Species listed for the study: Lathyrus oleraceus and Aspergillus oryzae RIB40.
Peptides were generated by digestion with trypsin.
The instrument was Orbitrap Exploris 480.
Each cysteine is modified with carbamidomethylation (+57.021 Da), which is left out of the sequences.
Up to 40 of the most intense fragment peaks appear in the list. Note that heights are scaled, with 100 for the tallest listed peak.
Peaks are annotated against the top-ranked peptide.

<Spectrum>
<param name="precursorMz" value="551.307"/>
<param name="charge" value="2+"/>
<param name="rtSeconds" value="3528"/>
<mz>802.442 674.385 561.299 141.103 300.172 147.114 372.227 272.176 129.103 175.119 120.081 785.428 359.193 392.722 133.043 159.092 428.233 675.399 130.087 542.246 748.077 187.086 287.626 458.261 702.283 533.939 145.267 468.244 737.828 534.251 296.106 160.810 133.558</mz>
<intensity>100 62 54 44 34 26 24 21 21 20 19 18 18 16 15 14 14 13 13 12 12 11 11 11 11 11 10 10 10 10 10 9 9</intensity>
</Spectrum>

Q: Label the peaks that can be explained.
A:
mz,ion
175.119,y_1
561.299,y_5
674.385,y_6
802.442,y_7
300.172,b_2
428.233,b_3
785.428,y_7-NH3
392.722,y_7-H2O²⁺
272.176,a_2
159.092,immonium W

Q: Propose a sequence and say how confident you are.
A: IWQIGTLDR
How sure: 0.98